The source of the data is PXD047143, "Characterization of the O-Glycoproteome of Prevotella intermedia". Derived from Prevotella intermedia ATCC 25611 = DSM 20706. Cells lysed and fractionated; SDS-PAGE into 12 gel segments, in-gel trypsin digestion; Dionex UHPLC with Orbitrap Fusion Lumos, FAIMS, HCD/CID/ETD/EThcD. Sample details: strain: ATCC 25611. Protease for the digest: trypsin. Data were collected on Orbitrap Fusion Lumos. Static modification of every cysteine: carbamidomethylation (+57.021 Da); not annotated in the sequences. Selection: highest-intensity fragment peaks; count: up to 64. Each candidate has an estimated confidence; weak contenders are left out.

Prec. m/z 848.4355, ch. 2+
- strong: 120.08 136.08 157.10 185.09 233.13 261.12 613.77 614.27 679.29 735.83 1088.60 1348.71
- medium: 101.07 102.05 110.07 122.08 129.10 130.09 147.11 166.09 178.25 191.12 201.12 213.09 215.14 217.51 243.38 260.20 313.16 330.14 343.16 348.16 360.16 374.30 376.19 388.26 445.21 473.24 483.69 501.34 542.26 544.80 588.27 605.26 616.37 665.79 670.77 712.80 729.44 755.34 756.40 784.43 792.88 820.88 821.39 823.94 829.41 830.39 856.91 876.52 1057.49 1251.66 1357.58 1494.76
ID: SPYPYPDFLDLQLK
Est. probability: 0.99
Lower-ranked matches: nothing close
Mods: none | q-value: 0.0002 | Cleavage: one end was not made by the enzyme
Peaks accounted for: y(1) = 147.11; y(2) = 260.20; y(3) = 388.26; y(4) = 501.34; y(5) = 616.37; y(6) = 729.44; y(7) = 876.52; y(9) = 1088.60; y(9)²⁺ = 544.80; y(10) = 1251.66; y(11) = 1348.71; y(12)²⁺ = 756.40; b(2) = 185.09; b(3) = 348.16; b(4) = 445.21; y(1)-H2O = 129.10; y(1)-NH3 = 130.09; y(12)-NH3 = 1494.76; b(3)-H2O = 330.14; a(2) = 157.10; internal PD = 213.09; internal PY-CO = 233.13; internal PY = 261.12; internal PDF = 360.16; internal DFL = 376.19; internal PDFL = 473.24; internal PDFLD = 588.27; imm. Q = 101.07; imm. F = 120.08; imm. Y = 136.08